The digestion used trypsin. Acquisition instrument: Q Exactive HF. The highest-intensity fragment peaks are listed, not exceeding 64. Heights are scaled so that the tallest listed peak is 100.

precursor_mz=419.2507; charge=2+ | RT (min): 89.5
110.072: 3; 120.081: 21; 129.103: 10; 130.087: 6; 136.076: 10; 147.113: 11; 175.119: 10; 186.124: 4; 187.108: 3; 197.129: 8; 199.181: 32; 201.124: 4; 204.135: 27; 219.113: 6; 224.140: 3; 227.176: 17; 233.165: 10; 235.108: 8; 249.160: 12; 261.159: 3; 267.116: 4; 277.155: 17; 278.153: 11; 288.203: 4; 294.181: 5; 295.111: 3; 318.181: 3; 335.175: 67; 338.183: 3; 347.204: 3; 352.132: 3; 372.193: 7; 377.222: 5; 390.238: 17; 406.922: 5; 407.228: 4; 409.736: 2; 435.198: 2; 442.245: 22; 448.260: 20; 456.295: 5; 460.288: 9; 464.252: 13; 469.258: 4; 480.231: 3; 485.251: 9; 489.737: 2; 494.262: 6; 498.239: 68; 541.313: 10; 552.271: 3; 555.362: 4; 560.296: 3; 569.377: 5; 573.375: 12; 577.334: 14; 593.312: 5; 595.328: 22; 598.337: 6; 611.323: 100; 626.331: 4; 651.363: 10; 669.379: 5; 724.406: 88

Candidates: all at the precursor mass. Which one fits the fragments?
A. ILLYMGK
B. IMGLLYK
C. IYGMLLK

A, peptide ILLYMGK. Matched b and y ions: 7 for A, 2 for B and 3 for C.

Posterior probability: 99%
Assigned peaks: 147.113: y1+, 204.135: y2+, 335.175: y3+, 498.239: y4+, 611.323: y5+, 724.406: y6+, 227.176: b2+, 129.103: y1-H2O+, 130.087: y1-NH3+, 186.124: y2-H2O+, 187.108: y2-NH3+, 480.231: y4-H2O+, 199.181: a2+, 249.160: internal LY-CO, 267.116: internal YM-CO, 277.155: internal LY, 295.111: internal YM, 352.132: internal YMG, 390.238: internal LLY, 136.076: Imm-Y